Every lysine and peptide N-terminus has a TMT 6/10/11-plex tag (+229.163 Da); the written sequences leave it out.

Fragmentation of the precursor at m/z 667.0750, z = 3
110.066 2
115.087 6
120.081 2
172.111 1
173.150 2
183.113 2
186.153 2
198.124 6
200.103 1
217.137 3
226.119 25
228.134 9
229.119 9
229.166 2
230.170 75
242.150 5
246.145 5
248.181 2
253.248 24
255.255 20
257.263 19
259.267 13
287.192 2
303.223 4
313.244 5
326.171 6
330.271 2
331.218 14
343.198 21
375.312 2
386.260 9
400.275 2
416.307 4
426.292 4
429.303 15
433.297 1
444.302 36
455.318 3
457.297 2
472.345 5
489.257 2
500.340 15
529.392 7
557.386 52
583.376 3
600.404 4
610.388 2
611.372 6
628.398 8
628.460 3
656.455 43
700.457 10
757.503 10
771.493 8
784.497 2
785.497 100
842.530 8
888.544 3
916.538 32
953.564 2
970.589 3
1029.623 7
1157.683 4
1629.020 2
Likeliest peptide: TLIVEMLQAAKPQV
Confidence: 0.99
Molecular formula: C85[13C]8H161N19[15N]2O24S; Calculated monoisotopic mass: 1998.1953 Da; Intensity explained: 79%; Bond coverage: 12 of 13; Neutral mass: 1998.203 Da; Order taken from the database: Q13-V14
Peak annotations: y_2+ +QV 246.145, y_3+ +P 343.198, y_4+ +K 700.457, y_5+ +A 771.493, y_6+ +A 842.530, y_7+ +Q 970.589, b_1+ +T 331.218, b_2+ +L 444.302, b_3+ +I 557.386, b_4+ +V 656.455, b_5+ +E 785.497, b_6+ +M 916.538, b_7+ +L 1029.623, b_8+ +Q 1157.683, y_2-H2O+ 228.134, y_2-NH3+ 229.119, y_3-NH3+ 326.171, y_7-NH3+ 953.564, b_2-H2O+ 426.292, a_1+ 303.223, a_2+ 416.307, a_3+ 529.392, a_4+ 628.460, a_5+ 757.503, a_6+ 888.544, int. PQ-CO 198.124, int. QA 200.103, int. PQ 226.119, int. LQ 242.150, int. AK 429.303, int. KP 455.318, int. AAK 500.340, int. KPQ 583.376, int. QAAK 628.398, tag ion 230.170

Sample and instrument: Organism(s): Lathyrus oleraceus subsp. oleraceus. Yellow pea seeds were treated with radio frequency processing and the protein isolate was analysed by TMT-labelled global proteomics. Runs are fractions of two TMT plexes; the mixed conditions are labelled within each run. Experimental condition: material: seed protein isolate. Proteolytic enzyme: trypsin. For these measurements the instrument was Q Exactive.